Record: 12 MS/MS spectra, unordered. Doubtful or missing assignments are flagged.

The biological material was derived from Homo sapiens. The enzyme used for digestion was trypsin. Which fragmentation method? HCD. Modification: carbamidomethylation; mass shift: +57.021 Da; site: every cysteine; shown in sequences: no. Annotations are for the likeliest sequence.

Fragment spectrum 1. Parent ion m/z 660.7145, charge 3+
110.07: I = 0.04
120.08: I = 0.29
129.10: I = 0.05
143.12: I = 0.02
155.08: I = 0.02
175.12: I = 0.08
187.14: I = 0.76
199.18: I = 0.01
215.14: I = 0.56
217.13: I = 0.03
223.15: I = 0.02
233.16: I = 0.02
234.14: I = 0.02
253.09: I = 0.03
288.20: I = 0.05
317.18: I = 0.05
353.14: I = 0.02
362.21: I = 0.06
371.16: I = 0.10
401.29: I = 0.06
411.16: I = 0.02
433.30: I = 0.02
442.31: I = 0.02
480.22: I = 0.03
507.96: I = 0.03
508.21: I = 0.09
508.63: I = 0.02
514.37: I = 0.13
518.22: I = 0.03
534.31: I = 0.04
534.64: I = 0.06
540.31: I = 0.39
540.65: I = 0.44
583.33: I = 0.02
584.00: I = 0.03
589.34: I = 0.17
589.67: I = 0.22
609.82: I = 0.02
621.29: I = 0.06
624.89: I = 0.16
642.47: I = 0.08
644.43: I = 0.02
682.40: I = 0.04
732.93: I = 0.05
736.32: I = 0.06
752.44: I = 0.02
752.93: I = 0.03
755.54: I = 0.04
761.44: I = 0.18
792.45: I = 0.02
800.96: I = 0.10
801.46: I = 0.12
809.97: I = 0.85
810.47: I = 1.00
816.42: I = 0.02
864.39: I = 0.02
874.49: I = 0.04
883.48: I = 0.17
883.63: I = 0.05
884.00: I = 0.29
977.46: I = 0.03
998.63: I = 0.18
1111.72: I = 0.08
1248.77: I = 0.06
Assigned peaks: 175.12: y(1)+, 288.20: y(2)+, 401.29: y(3)+, 514.37: y(4)+, 642.47: y(5)+, 755.54: y(6)+, 442.31: y(7)++, 998.63: y(8)+, 1111.72: y(9)+, 1248.77: y(10)+, 624.89: y(10)++, 682.40: y(11)++, 732.93: y(12)++, 761.44: y(13)++, 809.97: y(14)++, 540.31: y(14)+++, 589.34: y(15)+++, 215.14: b(2)+, 362.21: b(3)+, 752.44: y(13)-H2O++, 800.96: y(14)-H2O++, 801.46: y(14)-NH3++, 874.49: y(15)-H2O++, 187.14: a(2)+, 155.08: PG internal, 253.09: DH internal, 371.16: PGTD internal, 411.16: GTDH internal, 508.21: PGTDH internal, 621.29: PGTDHI internal, 110.07: imm. H, 120.08: imm. F, 540.65: y(14)+++ M+1, 589.67: y(15)+++ M+1, 752.93: y(13)-H2O++ M+1, 810.47: y(14)++ M+1
Ranking:
1. TLFPGTDHIDQLKLILR, probability 99%
Calculated mass: 1979.1204 Da
Backbone bonds with an ion: 15 of 16
Source protein: Mitogen-activated protein kinase 14 (MAPK14, Q16539)
Stretches of unproven order: T1-L2

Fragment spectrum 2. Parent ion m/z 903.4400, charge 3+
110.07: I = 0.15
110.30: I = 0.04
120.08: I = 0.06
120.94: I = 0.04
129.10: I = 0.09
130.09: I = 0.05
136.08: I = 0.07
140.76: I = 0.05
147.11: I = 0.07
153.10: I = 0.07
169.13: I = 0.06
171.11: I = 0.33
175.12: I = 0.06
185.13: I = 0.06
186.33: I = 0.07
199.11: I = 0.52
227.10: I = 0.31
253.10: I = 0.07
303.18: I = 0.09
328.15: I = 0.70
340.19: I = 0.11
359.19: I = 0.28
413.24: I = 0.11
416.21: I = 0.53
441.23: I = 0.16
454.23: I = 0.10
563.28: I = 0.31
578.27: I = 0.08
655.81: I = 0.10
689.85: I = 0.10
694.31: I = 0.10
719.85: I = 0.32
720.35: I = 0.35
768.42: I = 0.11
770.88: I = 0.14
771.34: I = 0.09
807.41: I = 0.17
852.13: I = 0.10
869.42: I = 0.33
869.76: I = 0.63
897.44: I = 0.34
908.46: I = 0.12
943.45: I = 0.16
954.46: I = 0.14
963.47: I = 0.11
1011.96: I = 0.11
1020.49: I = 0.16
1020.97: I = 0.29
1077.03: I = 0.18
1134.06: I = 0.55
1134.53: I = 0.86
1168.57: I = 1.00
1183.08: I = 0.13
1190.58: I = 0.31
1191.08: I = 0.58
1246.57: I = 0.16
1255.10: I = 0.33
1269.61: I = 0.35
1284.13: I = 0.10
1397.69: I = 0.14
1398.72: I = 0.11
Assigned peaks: 147.11: y(1)+, 359.19: y(3)+, 416.21: y(4)+, 563.28: y(5)+, 694.31: y(6)+, 807.41: y(7)+, 908.46: y(8)+, 1168.57: y(10)+, 1269.61: y(11)+, 1397.69: y(12)+, 1020.49: y(17)++, 1077.03: y(18)++, 1134.06: y(19)++, 1190.58: y(20)++, 1255.10: y(21)++, 869.42: y(22)+++, 199.11: b(2)+, 328.15: b(3)+, 441.23: b(4)+, 655.81: b(11)++, 719.85: b(12)++, 129.10: y(1)-H2O+, 130.09: y(1)-NH3+, 954.46: y(16)-NH3++, 1011.96: y(17)-NH3++, 1246.57: y(21)-NH3++, 171.11: a(2)+, 413.24: a(4)+, 897.44: precursor-NH3+++, 227.10: PE internal, 253.10: HD internal, 340.19: PEL internal, 454.23: PELN internal, 110.07: imm. H, 120.08: imm. F, 136.08: imm. Y, 869.76: y(22)+++ M+1, 1191.08: y(20)++ M+1
Ranking:
1. TPELNLDQFHDKTPYTIMFGPDK as its M+1 isotope, probability 60%
2. TPELN(deam)LDQFHDKTPYTIMFGPDK, probability 20%
3. TPELNLDQ(deam)FHDKTPYTIMFGPDK, probability 10%
Source protein: Calnexin (CANX, P27824)

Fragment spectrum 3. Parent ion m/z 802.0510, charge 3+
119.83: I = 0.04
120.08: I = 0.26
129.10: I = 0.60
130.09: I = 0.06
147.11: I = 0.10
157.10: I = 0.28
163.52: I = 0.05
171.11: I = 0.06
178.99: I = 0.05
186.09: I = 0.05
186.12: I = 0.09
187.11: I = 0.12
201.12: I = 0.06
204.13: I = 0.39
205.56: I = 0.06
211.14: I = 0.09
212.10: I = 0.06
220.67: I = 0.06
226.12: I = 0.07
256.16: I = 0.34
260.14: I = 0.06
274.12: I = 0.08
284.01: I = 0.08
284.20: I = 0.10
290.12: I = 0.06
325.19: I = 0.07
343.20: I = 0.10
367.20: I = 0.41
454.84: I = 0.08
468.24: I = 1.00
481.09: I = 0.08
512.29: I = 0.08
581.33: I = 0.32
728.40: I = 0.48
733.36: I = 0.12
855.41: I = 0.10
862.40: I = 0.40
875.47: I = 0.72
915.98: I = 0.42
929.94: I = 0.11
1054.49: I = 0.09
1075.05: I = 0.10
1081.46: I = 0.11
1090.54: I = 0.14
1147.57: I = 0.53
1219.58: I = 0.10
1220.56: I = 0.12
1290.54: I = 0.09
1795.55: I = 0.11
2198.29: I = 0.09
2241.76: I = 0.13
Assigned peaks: 147.11: y(1)+, 204.13: y(2)+, 367.20: y(3)+, 468.24: y(4)+, 581.33: y(5)+, 728.40: y(6)+, 875.47: y(7)+, 1147.57: y(10)+, 929.94: y(17)++, 157.10: b(2)+, 256.16: b(3)+, 343.20: b(4)+, 130.09: y(1)-NH3+, 186.12: y(2)-H2O+, 187.11: y(2)-NH3+, 325.19: b(4)-H2O+, 129.10: a(2)+, 186.09: AN internal, 212.10: PN internal, 290.12: SMA internal, 120.08: imm. F
Ranking:
1. GVVSMANNGPNTNGSQFFITYGK as its M+1 isotope, probability 85%
Calculated mass: 2402.1325 Da
Backbone bonds with an ion: 12 of 22
Source protein: Peptidyl-prolyl cis-trans isomerase-like 3 (PPIL3, Q9H2H8)
Stretches of unproven order: G1-V2, M5-A6, N7-N13, G14-Q16

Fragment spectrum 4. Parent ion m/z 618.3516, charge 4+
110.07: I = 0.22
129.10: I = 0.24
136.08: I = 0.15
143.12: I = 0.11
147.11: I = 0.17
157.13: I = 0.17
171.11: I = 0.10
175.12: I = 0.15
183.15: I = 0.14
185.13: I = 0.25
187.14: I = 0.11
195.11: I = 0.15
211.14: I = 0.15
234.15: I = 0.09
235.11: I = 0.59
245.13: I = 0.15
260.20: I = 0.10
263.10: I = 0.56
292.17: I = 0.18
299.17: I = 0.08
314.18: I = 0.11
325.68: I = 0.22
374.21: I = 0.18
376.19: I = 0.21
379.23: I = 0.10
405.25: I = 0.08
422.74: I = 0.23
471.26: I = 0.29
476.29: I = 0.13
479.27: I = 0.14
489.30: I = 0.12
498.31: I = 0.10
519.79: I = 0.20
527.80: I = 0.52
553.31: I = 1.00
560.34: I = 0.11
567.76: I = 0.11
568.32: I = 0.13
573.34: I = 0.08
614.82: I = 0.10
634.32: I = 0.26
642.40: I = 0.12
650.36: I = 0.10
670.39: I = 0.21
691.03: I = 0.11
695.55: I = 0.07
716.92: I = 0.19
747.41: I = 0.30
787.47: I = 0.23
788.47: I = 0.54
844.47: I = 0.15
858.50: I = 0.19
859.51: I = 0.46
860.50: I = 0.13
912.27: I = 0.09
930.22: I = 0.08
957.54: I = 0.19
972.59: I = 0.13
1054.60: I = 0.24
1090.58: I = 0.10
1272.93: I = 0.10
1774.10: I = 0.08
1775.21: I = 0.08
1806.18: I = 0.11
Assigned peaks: 147.11: y(1)+, 260.20: y(2)+, 634.32: y(5)+, 957.54: y(8)+, 479.27: y(8)++, 1054.60: y(9)+, 527.80: y(9)++, 716.92: y(13)++, 314.18: b(4)+, 553.31: b(7)+, 650.36: b(8)+, 325.68: b(8)++, 747.41: b(9)+, 374.21: b(9)++, 844.47: b(10)+, 422.74: b(10)++, 471.26: b(11)++, 519.79: b(12)++, 568.32: b(13)++, 129.10: y(1)-H2O+, 292.17: PPP internal, 379.23: PPLA internal, 405.25: PPPL internal, 476.29: PPPLA internal, 573.34: PPPPLA internal
Ranking:
1. KGGAPAAPPPPPPPLAPPLIMENLK, probability 99%
Calculated mass: 2469.3818 Da
Backbone bonds with an ion: 13 of 24
Source protein: Leiomodin-1 (LMOD1, P29536)
Stretches of unproven order: K1-A4, P5-A7, P14-A16, P18-I20, M21-N23

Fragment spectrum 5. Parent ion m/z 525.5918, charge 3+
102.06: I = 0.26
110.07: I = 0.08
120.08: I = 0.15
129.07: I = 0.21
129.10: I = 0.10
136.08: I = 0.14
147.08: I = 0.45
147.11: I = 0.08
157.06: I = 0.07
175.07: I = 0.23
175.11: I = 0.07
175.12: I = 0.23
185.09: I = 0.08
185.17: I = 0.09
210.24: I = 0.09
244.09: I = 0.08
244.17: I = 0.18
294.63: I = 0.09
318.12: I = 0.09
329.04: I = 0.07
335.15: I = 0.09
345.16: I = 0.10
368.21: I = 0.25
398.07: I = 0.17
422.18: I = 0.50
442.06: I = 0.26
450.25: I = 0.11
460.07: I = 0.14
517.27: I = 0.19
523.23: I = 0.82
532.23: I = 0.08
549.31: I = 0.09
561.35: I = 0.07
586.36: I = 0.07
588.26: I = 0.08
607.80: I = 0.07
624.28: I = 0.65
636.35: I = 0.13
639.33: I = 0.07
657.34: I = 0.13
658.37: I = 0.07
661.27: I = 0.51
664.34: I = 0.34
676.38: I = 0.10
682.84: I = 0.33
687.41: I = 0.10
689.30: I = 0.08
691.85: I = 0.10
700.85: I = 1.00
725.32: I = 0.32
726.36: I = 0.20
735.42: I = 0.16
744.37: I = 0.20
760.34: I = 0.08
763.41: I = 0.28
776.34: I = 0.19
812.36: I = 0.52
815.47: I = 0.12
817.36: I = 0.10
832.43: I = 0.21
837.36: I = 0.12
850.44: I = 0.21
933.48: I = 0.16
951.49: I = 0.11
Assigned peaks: 175.12: y(1)+, 335.15: y(2)+, 422.18: y(3)+, 523.23: y(4)+, 624.28: y(5)+, 725.32: y(6)+, 812.36: y(7)+, 607.80: y(10)++, 657.34: y(11)++, 700.85: y(12)++, 744.37: y(13)++, 175.07: b(2)+, 517.27: b(5)+, 664.34: b(6)+, 763.41: b(7)+, 850.44: b(8)+, 951.49: b(9)+, 318.12: y(2)-NH3+, 691.85: y(12)-H2O++, 157.06: b(2)-H2O+, 244.09: b(3)-H2O+, 832.43: b(8)-H2O+, 933.48: b(9)-H2O+, 147.08: a(2)+, 636.35: a(6)+, 735.42: a(7)+, 120.08: imm. F
Ranking:
1. SSSVRFVSTTTSCR, probability 99%
Calculated mass: 1573.7519 Da
Backbone bonds with an ion: 13 of 13
Source protein: Keratin, type II cuticular Hb4 (KRT84, Q9NSB2)
Stretches of unproven order: none

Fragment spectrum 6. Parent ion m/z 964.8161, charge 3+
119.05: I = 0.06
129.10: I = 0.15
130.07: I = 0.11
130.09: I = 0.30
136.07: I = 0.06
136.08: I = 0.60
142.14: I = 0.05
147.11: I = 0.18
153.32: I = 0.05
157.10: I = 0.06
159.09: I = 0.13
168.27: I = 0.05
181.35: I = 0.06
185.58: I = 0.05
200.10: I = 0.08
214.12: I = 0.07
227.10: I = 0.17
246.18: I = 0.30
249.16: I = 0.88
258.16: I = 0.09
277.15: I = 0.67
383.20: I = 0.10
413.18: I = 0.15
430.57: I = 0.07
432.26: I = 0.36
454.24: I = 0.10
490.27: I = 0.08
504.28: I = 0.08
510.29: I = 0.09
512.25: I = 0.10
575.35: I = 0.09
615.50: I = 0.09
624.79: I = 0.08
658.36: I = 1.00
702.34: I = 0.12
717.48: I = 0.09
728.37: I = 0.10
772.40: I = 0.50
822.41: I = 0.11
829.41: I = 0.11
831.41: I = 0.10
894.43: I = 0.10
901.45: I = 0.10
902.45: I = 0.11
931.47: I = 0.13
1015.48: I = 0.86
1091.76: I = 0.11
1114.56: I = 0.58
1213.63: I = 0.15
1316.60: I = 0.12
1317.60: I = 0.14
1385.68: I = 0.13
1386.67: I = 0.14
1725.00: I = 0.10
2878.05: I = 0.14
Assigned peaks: 147.11: y(1)+, 246.18: y(2)+, 432.26: y(3)+, 658.36: y(5)+, 772.40: y(6)+, 901.45: y(7)+, 1015.48: y(8)+, 1114.56: y(9)+, 1213.63: y(10)+, 1385.68: y(12)+, 277.15: b(2)+, 490.27: b(5)+, 129.10: y(1)-H2O+, 130.09: y(1)-NH3+, 831.41: b(16)-H2O++, 249.16: a(2)+, 157.10: VG internal, 214.12: VN internal, 227.10: PE internal, 413.18: PEW internal, 512.25: PEWV internal, 136.08: imm. Y, 159.09: imm. W, 902.45: y(7)+ M+1
Ranking:
1. LYVGGLGKEWTTTTGDVVNENPEWVK, probability 90%
Calculated mass: 2891.4341 Da
Backbone bonds with an ion: 12 of 25
Source protein: Soluble calcium-activated nucleotidase 1 (CANT1, Q8WVQ1)
Stretches of unproven order: L1-Y2, V3-G5, L6-T14, G15-D16, P22-E23

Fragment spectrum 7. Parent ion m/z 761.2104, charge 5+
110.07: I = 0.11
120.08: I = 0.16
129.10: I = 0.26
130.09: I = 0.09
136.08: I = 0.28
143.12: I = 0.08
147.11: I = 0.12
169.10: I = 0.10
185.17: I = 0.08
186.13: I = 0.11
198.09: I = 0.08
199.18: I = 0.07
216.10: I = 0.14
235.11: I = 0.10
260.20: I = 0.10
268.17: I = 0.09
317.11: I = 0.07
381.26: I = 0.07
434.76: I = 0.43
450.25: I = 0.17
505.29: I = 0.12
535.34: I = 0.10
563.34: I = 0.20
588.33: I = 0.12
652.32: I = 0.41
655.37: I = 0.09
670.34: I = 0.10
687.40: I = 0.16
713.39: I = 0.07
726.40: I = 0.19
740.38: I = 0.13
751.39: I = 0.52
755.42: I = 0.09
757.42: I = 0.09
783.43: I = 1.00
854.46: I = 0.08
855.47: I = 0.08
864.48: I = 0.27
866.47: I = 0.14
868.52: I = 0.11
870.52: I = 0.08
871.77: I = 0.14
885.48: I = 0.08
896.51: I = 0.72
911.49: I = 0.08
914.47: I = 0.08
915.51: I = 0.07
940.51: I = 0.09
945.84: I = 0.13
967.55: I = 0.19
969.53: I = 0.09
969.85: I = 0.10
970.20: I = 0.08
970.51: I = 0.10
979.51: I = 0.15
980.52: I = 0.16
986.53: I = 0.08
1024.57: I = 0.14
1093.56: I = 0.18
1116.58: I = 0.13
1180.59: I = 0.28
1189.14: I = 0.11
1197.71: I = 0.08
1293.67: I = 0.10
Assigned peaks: 147.11: y(1)+, 260.20: y(2)+, 505.29: y(4)+, 652.32: y(5)+, 751.39: y(6)+, 864.48: y(7)+, 979.51: y(8)+, 1093.56: y(9)+, 1180.59: y(10)+, 1293.67: y(11)+, 1189.14: y(21)++, 945.84: y(26)+++, 450.25: b(5)+, 563.34: b(6)+, 726.40: b(7)+, 783.43: b(8)+, 896.51: b(9)+, 967.55: b(10)+, 1024.57: b(11)+, 713.39: b(15)++, 129.10: y(1)-H2O+, 130.09: y(1)-NH3+, 588.33: y(5)-CH4SO+, 687.40: y(6)-CH4SO+, 915.51: y(8)-CH4SO+, 1116.58: y(10)-CH4SO+, 866.47: y(15)-NH3++, 535.34: a(6)+, 868.52: a(9)+, 198.09: TN-H2O internal, 216.10: TN internal, 317.11: SND internal, 110.07: imm. H, 136.08: imm. Y
Ranking:
1. AGIAHLYGIAGSTNVTGDQVKKLDVLSNDLVM(ox)NMLK, probability 75%
2. AGIAHLYGIAGSTNVTGDQVKKLDVLSNDLVMNM(ox)LK, probability 15%
Source protein: Fructose-1,6-bisphosphatase 1 (FBP1, P09467)

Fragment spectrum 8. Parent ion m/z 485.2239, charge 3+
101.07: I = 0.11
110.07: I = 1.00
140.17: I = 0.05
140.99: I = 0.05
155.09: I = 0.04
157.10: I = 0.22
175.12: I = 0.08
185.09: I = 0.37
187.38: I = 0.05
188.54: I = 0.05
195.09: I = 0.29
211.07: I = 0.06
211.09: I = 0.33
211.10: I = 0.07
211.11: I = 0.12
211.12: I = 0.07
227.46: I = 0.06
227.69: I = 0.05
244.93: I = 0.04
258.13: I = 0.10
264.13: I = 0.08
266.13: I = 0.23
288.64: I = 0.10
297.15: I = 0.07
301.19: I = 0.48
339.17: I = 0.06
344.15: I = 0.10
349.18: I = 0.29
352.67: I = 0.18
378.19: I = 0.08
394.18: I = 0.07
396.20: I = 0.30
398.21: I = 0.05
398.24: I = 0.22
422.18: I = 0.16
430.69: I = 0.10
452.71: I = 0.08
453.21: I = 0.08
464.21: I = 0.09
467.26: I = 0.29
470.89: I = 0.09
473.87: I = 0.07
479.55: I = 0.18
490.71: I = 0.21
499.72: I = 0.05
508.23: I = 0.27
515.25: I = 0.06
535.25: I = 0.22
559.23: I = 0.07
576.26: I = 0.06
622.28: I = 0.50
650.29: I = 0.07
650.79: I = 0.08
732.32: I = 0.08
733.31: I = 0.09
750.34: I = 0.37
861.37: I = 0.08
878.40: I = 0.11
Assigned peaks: 175.12: y(1)+, 349.18: y(3)+, 464.21: y(4)+, 535.25: y(5)+, 622.28: y(6)+, 750.34: y(7)+, 878.40: y(8)+, 508.23: y(9)++, 195.09: b(2)+, 576.26: b(5)+, 288.64: b(5)++, 352.67: b(6)++, 732.32: y(7)-H2O+, 733.31: y(7)-NH3+, 861.37: y(8)-NH3+, 430.69: y(8)-H2O++, 499.72: y(9)-NH3++, 650.29: y(12)-NH3++, 422.18: b(4)-NH3+, 211.10: b(4)-H2O++, 559.23: b(5)-NH3+, 344.15: b(6)-NH3++, 479.55: precursor-NH3+++, 266.13: HQ internal, 394.18: HQQ internal, 101.07: imm. Q, 110.07: imm. H, 650.79: y(12)-NH3++ M+1
Ranking:
1. HGSR(cit)HQQSADSSR, probability 99%
Calculated mass: 1452.6454 Da
Backbone bonds with an ion: 9 of 12
Source protein: Filaggrin (FLG, P20930)
Stretches of unproven order: H1-G2, S3-R4

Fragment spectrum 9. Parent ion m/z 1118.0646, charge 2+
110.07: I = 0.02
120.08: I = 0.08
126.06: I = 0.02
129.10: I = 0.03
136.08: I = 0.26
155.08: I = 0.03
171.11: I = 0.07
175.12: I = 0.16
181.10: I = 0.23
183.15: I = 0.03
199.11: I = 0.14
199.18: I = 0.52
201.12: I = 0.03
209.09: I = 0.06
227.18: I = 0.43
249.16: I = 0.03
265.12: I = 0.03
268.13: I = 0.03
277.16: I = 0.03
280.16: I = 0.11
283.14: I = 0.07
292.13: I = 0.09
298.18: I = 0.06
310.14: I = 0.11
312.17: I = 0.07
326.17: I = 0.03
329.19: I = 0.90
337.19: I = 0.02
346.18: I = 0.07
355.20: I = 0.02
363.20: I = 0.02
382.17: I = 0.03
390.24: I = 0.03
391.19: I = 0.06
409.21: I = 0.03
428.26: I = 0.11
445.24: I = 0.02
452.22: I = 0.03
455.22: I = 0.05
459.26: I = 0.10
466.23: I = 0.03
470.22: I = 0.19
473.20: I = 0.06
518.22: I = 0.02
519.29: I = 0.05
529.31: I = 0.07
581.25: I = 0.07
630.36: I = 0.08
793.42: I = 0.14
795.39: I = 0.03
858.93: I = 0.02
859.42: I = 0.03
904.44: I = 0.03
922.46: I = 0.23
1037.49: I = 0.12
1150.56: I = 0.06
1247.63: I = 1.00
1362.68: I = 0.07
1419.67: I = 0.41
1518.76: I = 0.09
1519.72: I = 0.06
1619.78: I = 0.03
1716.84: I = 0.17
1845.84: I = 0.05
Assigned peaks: 175.12: y(1)+, 329.19: y(3)+, 428.26: y(4)+, 529.31: y(5)+, 630.36: y(6)+, 793.42: y(7)+, 922.46: y(8)+, 1037.49: y(9)+, 1150.56: y(10)+, 1247.63: y(11)+, 1419.67: y(13)+, 1518.76: y(14)+, 1619.78: y(15)+, 1716.84: y(16)+, 858.93: y(16)++, 519.29: b(4)+, 312.17: y(3)-NH3+, 904.44: y(8)-H2O+, 155.08: PG internal, 171.11: PT-CO internal, 181.10: PT-H2O internal, 199.11: PT internal, 201.12: TV internal, 249.16: IY-CO internal, 265.12: YT internal, 277.16: IY internal, 280.16: PTV-H2O internal, 298.18: PTV internal, 326.17: DPI internal, 355.20: PTVG internal, 455.22: PIDE internal, 470.22: PTVGD internal, 136.08: imm. Y, 859.42: y(16)++ M+1
Ranking:
1. (ac)-IIYSPTVGDPIDEYTTVPGR, probability 99%
Calculated mass: 2234.1107 Da
Backbone bonds with an ion: 14 of 19
Source protein: Collagen alpha-1(XII) chain (COL12A1, Q99715)
Stretches of unproven order: I1-S4, G8-D9, P18-G19

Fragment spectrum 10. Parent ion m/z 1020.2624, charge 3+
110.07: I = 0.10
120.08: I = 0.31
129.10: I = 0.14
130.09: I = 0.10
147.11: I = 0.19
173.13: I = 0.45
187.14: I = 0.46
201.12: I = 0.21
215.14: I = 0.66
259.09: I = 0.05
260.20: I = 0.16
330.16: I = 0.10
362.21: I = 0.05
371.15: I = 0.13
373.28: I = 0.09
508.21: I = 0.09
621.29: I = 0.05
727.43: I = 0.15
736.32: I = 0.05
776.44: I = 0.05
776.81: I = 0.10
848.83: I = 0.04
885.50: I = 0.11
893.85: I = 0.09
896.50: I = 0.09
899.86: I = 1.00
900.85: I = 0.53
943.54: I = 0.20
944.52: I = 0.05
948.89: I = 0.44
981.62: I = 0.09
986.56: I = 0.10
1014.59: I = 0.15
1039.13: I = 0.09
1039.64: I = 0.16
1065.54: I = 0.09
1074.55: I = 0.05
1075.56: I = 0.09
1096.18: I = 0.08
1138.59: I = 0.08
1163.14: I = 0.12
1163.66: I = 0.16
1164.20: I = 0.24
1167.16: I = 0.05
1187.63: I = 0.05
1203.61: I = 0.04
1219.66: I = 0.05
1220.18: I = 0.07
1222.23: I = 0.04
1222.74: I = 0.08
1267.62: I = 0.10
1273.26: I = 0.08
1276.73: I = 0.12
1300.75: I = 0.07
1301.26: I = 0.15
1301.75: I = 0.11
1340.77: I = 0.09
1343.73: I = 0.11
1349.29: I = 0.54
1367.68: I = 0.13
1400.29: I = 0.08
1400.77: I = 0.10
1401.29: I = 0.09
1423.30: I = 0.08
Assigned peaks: 147.11: y(1)+, 260.20: y(2)+, 373.28: y(3)+, 187.14: y(3)++, 727.43: y(7)+, 885.50: y(9)+, 981.62: y(18)++, 1039.13: y(19)++, 1164.20: y(21)++, 1300.75: y(24)++, 1349.29: y(25)++, 899.86: y(25)+++, 215.14: b(2)+, 362.21: b(3)+, 1343.73: b(25)++, 1400.29: b(26)++, 129.10: y(1)-H2O+, 130.09: y(1)-NH3+, 1340.77: y(25)-NH3++, 1014.59: precursor-NH3+++, 371.15: PGTD internal, 508.21: PGTDH internal, 621.29: PGTDHI internal, 110.07: imm. H, 120.08: imm. F
Ranking:
1. TLFPGTDHIDQLKLILRLVGTPGAELLK, probability 90%
Calculated mass: 3057.7590 Da
Backbone bonds with an ion: 11 of 27
Source protein: Mitogen-activated protein kinase 14 (MAPK14, Q16539)
Stretches of unproven order: T1-L2, G5-D7, H8-I9, Q11-V19, G20-T21, P22-E25

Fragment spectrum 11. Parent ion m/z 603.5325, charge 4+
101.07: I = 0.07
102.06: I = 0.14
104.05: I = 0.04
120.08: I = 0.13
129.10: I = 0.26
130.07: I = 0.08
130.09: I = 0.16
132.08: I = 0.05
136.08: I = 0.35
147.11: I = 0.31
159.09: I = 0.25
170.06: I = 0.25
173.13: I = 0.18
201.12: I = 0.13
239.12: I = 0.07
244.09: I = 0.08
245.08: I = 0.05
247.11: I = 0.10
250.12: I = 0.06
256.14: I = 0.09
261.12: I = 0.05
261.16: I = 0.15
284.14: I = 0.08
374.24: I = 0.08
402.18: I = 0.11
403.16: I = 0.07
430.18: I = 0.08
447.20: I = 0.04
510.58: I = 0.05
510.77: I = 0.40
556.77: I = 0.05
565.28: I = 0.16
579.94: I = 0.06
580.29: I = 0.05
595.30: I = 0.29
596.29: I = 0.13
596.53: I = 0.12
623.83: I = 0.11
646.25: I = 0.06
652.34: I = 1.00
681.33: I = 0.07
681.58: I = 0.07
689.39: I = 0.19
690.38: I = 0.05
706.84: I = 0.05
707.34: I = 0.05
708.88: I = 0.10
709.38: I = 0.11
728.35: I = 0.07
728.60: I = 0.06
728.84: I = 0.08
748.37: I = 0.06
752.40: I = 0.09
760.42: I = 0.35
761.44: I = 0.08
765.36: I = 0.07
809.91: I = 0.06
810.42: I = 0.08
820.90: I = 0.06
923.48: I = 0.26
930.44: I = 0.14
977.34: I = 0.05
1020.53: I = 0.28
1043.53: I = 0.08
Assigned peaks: 147.11: y(1)+, 261.16: y(2)+, 374.24: y(3)+, 748.37: y(6)+, 623.83: y(11)++, 652.34: y(12)++, 708.88: y(13)++, 752.40: y(14)++, 809.91: y(15)++, 129.10: y(1)-H2O+, 130.09: y(1)-NH3+, 930.44: y(17)-NH3++, 403.16: b(3)-H2O+, 646.25: b(5)-H2O+, 977.34: b(8)-H2O+, 102.06: a(1)+, 101.07: imm. Q, 136.08: imm. Y, 709.38: y(13)++ M+1, 810.42: y(15)++ M+1
Ranking:
1. EYQNEEDSLGGSRVVVCDINK, probability 90%
Calculated mass: 2410.1071 Da
Backbone bonds with an ion: 9 of 20
Source protein: 2-methoxy-6-polyprenyl-1,4-benzoquinol methylase, mitochondrial (COQ5, Q5HYK3)
Stretches of unproven order: E1-E6, G11-V15, V16-D18

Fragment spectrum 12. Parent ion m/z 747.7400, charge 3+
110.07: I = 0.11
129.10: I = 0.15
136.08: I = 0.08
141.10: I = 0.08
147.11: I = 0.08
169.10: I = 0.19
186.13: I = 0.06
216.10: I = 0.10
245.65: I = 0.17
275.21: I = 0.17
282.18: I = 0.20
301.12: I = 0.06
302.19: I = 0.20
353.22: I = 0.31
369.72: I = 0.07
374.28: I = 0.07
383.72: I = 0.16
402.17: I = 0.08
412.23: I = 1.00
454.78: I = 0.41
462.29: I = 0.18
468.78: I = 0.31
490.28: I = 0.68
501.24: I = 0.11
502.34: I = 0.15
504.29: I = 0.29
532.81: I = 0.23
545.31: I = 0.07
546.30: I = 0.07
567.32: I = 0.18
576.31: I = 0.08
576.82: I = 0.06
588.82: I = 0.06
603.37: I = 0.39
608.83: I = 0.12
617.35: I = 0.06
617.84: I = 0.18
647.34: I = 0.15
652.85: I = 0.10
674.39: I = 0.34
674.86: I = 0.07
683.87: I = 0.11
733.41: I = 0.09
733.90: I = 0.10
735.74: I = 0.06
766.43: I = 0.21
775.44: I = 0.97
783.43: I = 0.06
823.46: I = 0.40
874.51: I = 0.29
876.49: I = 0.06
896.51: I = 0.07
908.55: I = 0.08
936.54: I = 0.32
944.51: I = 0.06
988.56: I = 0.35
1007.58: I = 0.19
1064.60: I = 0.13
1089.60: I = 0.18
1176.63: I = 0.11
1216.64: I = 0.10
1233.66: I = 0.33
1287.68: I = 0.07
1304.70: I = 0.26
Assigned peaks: 147.11: y(1)+, 275.21: y(2)+, 374.28: y(3)+, 683.87: b(14)++, 733.41: b(15)++, 129.10: y(1)-H2O+, 617.84: b(13)-H2O++, 674.86: b(14)-H2O++, 110.07: imm. H, 136.08: imm. Y, 733.90: b(15)++ M+1
Ranking:
1. (ac)-AGLAHLYGIAGSVNVTGDEVKK, probability 60%